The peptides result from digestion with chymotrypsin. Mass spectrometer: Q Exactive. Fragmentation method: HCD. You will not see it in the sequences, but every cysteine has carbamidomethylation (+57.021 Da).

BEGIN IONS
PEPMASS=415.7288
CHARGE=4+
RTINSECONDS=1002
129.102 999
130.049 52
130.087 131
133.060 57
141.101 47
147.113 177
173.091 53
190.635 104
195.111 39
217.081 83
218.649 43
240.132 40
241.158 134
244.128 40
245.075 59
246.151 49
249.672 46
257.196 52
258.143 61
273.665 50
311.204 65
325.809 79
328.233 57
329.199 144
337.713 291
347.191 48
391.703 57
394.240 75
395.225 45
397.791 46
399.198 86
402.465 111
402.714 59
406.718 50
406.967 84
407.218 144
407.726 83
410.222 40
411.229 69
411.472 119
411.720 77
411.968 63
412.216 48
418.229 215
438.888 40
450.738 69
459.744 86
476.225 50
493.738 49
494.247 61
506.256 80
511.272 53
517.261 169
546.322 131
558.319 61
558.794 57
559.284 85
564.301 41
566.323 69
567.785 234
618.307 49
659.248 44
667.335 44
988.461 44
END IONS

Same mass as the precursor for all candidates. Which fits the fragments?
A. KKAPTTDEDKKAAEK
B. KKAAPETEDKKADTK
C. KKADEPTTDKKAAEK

Which one? A, KKAPTTDEDKKAAEK.

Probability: 99%
Peak annotations: 129.102 -> b2++ | 337.713 -> y6++ | 567.785 -> y10++ | 418.229 -> y4 | 147.113 -> y1 | 517.261 -> y9++ | 329.199 -> y6-NH3++ | 130.087 -> y1-NH3 | 546.322 -> y5 | 411.472 -> parent-NH3++++ | 459.744 -> y8++ | 217.081 -> int TD | 411.720 -> parent-NH3++++ 13C | 411.229 -> parent-H2O++++ | 450.738 -> y8-H2O++ | 311.204 -> b3-NH3 | 411.968 -> parent-NH3++++ 13C2 | 258.143 -> y2-H2O | 245.075 -> int DE | 328.233 -> b3 | 511.272 -> y14+++ | 257.196 -> b2 | 273.665 -> y5++ | 493.738 -> b9++ | 618.307 -> y11++ | 412.216 -> parent-NH3++++ 13C3 | 347.191 -> y3 | 395.225 -> y7++ | 659.248 -> int PTTDED | 244.128 -> int DK